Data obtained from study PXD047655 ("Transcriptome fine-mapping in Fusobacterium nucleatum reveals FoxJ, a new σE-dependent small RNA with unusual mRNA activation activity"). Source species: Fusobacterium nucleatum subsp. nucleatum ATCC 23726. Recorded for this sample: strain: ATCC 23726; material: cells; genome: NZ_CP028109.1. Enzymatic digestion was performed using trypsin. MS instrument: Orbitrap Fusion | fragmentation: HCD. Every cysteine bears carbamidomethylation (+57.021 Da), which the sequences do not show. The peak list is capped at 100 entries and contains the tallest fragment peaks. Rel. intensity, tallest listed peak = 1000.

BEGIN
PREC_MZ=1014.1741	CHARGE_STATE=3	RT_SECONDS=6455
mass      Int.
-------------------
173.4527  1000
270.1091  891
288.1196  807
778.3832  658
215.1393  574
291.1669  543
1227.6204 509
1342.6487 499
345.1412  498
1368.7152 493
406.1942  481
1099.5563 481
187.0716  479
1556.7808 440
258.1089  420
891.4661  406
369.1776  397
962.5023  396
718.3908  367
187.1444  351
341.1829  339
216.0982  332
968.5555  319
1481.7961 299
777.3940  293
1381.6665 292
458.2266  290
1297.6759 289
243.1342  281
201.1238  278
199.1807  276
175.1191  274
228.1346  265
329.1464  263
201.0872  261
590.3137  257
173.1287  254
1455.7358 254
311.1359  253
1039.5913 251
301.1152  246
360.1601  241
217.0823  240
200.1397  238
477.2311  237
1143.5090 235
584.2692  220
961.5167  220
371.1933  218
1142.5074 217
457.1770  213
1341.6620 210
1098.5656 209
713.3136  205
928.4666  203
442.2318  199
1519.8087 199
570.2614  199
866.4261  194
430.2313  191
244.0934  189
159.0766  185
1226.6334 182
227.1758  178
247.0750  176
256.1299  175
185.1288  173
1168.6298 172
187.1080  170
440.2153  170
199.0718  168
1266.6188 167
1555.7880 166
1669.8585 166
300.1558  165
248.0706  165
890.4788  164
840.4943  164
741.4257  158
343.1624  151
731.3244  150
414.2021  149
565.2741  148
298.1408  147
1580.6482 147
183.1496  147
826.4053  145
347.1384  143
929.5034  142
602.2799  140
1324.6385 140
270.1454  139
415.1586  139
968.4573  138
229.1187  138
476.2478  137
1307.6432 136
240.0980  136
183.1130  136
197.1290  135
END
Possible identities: {"ADTVSGAEIINNGEITIDGAHAIGMLAN[Deamidated]GSK": 0.99}
PTMs: deamidation on N28 | Molecular formula: C127H210N36O48S | Calculated mass: 3039.4819 Da | Matched intensity: 44% | Bonds covered: 18 of 30 | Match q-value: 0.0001
Peaks accounted for: 159.0766 (a(2)) | 187.0716 (b(2)) | 216.0982 (internal SGA) | 240.0980 (internal GAE-H2O) | 244.0934 (internal DGA) | 258.1089 (internal GAE) | 270.1091 (b(3)-H2O) | 288.1196 (b(3)) | 291.1669 (y(3)) | 300.1558 (internal GEI) | 301.1152 (internal NGE) | 345.1412 (internal SGAE) | 369.1776 (b(4)-H2O) | 371.1933 (internal GAEI) | 406.1942 (y(4)) | 414.2021 (internal NGEI) | 415.1586 (internal NNGE) | 477.2311 (y(5)) | 584.2692 (b(7)-H2O) | 590.3137 (y(6)) | 602.2799 (b(7)) | 713.3136 (b(8)-H2O) | 731.3244 (b(8)) | 778.3832 (y(8)) | 826.4053 (b(9)-H2O) | 891.4661 (y(9)) | 928.4666 (y(19)++) | 962.5023 (y(10)) | 1099.5563 (y(11)) | 1227.6204 (y(13)) | 1324.6385 (y(14)-H2O) | 1342.6487 (y(14)) | 1455.7358 (y(15)) | 1556.7808 (y(16)) | 1669.8585 (y(17))